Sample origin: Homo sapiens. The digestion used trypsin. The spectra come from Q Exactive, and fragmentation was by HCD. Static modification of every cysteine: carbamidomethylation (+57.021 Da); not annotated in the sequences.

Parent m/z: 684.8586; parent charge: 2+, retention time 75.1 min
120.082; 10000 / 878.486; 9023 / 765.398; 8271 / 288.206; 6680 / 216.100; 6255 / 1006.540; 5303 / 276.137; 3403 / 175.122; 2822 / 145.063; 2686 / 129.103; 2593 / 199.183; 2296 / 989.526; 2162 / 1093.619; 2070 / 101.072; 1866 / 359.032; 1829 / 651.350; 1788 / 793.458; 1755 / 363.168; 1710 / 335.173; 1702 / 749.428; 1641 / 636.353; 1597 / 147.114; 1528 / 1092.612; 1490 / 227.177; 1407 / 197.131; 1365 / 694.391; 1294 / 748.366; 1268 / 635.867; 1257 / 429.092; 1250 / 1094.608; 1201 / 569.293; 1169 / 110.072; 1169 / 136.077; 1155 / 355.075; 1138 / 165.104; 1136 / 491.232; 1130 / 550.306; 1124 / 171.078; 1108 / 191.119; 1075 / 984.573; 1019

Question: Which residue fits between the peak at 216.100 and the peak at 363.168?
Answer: The match is phenylalanine (F): gap 147.068, residue mass 147.068.

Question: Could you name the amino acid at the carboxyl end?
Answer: Arginine, symbol R.

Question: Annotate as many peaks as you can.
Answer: 101.07 imm(Q); 120.08 imm(F); 145.06 b2; 175.12 y1; 216.10 b3; 276.14 internal-FQ; 288.21 y2; 335.17 a4; 363.17 b4; 491.23 b5; 550.31 y4; 651.35 y5; 748.37 y6-NH3; 765.40 y6; 878.49 y7; 989.53 y8-NH3; 1006.54 y8

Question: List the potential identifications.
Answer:
1) SGAFQINTFDLR (high)

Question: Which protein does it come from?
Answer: Lysosome-associated membrane glycoprotein 2 (LAMP2, P13473), residues 340 to 351.

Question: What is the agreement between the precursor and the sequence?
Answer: A theoretical m/z of 684.8490 puts the error at +14.1 ppm.